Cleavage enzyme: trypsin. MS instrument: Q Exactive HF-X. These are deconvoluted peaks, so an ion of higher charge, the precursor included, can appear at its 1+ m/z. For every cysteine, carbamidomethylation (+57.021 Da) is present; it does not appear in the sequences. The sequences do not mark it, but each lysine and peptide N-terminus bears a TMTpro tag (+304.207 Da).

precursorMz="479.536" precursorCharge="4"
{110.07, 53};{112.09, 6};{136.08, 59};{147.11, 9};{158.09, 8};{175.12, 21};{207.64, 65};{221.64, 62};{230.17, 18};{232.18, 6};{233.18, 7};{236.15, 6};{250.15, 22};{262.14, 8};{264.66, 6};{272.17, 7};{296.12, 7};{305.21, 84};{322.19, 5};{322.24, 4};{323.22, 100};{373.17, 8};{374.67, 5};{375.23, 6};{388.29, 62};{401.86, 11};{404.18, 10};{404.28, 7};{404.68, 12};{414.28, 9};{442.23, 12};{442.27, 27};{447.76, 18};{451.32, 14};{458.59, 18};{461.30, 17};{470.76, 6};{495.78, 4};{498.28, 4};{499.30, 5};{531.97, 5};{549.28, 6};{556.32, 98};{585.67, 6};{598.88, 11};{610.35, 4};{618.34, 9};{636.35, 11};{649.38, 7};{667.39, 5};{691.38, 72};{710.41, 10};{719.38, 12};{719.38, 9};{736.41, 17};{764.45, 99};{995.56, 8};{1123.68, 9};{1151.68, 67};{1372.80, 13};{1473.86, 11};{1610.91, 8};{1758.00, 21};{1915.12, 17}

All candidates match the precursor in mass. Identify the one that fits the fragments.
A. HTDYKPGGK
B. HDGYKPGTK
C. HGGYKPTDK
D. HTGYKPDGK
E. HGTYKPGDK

C (HGGYKPTDK). Count of matched b and y ions: 5 for A, 4 for B, 12 for C, 5 for D and 6 for E.

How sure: 99%
Explained peaks: {"immonium H": 110.07, "immonium Y": 136.08, "b1^2+": 221.64, "b2^2+": 250.15, "whole tag": 305.21, "a1": 414.28, "b1": 442.27, "y1": 451.32, "b2": 499.30, "b3": 556.32, "y5^2+": 598.88, "y3-18": 649.38, "y3": 667.39, "a4": 691.38, "int(GGYK)": 710.41, "b4": 719.38, "y4": 764.45, "a5": 1123.68, "b5": 1151.68, "y8": 1473.86, "prec": 1915.12}